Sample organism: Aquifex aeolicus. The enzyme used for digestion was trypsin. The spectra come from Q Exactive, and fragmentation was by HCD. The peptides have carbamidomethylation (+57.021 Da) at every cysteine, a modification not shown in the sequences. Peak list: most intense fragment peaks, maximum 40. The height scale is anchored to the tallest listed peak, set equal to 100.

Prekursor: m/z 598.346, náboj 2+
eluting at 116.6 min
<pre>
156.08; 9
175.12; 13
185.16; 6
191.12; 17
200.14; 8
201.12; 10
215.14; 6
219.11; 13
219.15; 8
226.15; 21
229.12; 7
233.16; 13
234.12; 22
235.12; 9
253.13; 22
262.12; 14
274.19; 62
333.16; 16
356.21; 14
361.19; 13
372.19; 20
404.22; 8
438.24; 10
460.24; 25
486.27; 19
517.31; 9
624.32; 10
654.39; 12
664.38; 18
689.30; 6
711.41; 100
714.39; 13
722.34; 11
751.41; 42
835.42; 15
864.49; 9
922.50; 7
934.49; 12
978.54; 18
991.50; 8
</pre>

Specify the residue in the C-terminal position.
R (arginine).

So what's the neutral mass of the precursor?
By the relation M = (m/z − 1.00728) × 2, M is 1194.677 Da.

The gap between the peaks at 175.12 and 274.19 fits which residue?
Difference 99.07, in line with valine (V) (residue mass 99.07).

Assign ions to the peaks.
175.12 -> y1 +R, 274.19 -> y2 +V, 486.27 -> y4 +PD, 711.41 -> y6 +PK, 356.21 -> y6^2, 372.19 -> b3 +[-17.0265]-QIF, 922.50 -> b8, 438.24 -> PKPD internal

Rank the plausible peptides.
[-17.0265]-QIFIPKPDVR
Posterior probability: 0.99
Could also be: n/a

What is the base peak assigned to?
The peak at m/z 711.41 belongs to y6, i.e. the last 6 residues (PKPDVR), charge 1+.

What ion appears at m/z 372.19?
The ion at m/z 372.19 is b3, corresponding to the first 3 residues (QIF), charge 1+.

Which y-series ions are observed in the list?
y1, y2, y4 and y6.